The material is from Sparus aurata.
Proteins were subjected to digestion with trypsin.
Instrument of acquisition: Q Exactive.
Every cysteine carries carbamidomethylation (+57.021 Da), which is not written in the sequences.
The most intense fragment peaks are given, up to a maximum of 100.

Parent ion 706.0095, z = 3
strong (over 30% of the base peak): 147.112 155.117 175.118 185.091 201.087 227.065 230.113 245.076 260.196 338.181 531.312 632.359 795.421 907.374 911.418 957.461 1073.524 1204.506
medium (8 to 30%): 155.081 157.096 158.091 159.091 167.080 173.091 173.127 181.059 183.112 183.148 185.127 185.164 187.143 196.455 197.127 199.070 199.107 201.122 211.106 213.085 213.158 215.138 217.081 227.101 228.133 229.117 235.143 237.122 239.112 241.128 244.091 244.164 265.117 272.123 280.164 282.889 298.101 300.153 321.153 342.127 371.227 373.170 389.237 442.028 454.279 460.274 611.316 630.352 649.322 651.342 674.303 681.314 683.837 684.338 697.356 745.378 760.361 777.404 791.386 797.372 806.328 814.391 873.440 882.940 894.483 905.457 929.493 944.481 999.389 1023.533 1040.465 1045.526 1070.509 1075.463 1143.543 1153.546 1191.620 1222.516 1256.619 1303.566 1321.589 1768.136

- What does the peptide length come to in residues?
  The peptide is 19 residues long.

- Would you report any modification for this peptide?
  The answer is no.

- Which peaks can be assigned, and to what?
  y_1 at 147.11, a_2 at 217.08, b_2-18 at 227.07, b_2 at 245.08, y_2 at 260.20, int AAE at 272.12, b_3-18 at 298.10, int AEV at 300.15, y_3-18 at 371.23, int TAAE at 373.17, y_3 at 389.24, y_4 at 460.27, y_5 at 531.31, y_6 at 632.36, y_7-18 at 777.40, y_7 at 795.42, b_7-18 at 806.33, y_8 at 894.48, b_8-18 at 907.37, y_9 at 1023.53, b_10-18 at 1075.46, y_11 at 1191.62, b_11-18 at 1204.51, b_11 at 1222.52, b_12-18 at 1303.57, b_12 at 1321.59

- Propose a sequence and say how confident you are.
  EDAEELHTPAEVYTAAELK
Certainty: near certain, 99%

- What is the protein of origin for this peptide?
  Proteasome assembly chaperone 2 (PSMG2, A0A671TPV9), residues 66 to 84.